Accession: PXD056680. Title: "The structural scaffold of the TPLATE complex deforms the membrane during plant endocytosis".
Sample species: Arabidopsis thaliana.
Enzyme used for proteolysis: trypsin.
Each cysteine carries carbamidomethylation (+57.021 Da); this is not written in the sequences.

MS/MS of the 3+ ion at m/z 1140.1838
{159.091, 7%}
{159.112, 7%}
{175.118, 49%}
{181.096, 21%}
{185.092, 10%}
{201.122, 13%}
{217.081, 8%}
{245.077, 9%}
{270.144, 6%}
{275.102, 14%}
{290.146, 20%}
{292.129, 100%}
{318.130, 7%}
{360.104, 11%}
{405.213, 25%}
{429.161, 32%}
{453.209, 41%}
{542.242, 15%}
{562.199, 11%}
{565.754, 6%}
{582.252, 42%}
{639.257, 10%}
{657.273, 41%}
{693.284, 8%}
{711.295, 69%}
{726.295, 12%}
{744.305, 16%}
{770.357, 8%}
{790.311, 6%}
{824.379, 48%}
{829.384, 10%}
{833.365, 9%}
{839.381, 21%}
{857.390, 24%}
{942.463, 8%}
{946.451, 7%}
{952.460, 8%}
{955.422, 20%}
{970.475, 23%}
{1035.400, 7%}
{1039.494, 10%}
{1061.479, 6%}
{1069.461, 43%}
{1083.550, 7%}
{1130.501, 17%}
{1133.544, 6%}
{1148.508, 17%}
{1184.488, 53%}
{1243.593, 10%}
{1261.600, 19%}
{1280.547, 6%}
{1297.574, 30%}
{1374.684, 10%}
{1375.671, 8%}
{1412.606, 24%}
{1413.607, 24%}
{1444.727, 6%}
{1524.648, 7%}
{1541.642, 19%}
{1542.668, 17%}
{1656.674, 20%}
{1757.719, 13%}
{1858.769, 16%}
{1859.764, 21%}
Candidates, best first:
* YQLPSEDLDSLISVTTDEDLDNMIEEYDR - 99%
Mods: none
Molecular formula: C145H224N34O59S
Calculated monoisotopic mass: 3417.5294 Da
Bonds covered: 23 of 28
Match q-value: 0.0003
Stretches of unproven order: Y1-Q2, P4-D7, S13-V14
Ions assigned:
{159.091, 7%} = unassigned
{159.112, 7%} = unassigned
{175.118, 49%} = y1
{181.096, 21%} = unassigned
{185.092, 10%} = internal PS
{201.122, 13%} = internal SL
{217.081, 8%} = internal SE
{245.077, 9%} = internal ED
{270.144, 6%} = unassigned
{275.102, 14%} = b2-NH3
{290.146, 20%} = y2
{292.129, 100%} = b2
{318.130, 7%} = internal TTD
{360.104, 11%} = internal DED
{405.213, 25%} = b3
{429.161, 32%} = internal PSED
{453.209, 41%} = y3
{542.242, 15%} = internal PSEDL
{562.199, 11%} = unassigned
{565.754, 6%} = unassigned
{582.252, 42%} = y4
{639.257, 10%} = unassigned
{657.273, 41%} = internal PSEDLD
{693.284, 8%} = y5-H2O
{711.295, 69%} = y5
{726.295, 12%} = unassigned
{744.305, 16%} = unassigned
{770.357, 8%} = unassigned
{790.311, 6%} = unassigned
{824.379, 48%} = y6
{829.384, 10%} = unassigned
{833.365, 9%} = b7
{839.381, 21%} = unassigned
{857.390, 24%} = unassigned
{942.463, 8%} = unassigned
{946.451, 7%} = b8
{952.460, 8%} = unassigned
{955.422, 20%} = y7
{970.475, 23%} = unassigned
{1035.400, 7%} = unassigned
{1039.494, 10%} = unassigned
{1061.479, 6%} = b9
{1069.461, 43%} = y8
{1083.550, 7%} = unassigned
{1130.501, 17%} = b10-H2O
{1133.544, 6%} = unassigned
{1148.508, 17%} = b10
{1184.488, 53%} = y9
{1243.593, 10%} = b11-H2O
{1261.600, 19%} = b11
{1280.547, 6%} = y10-NH3
{1297.574, 30%} = y10
{1374.684, 10%} = b12
{1375.671, 8%} = unassigned
{1412.606, 24%} = y11
{1413.607, 24%} = y11+i
{1444.727, 6%} = unassigned
{1524.648, 7%} = unassigned
{1541.642, 19%} = y12
{1542.668, 17%} = unassigned
{1656.674, 20%} = y13
{1757.719, 13%} = y14
{1858.769, 16%} = y15
{1859.764, 21%} = y15+i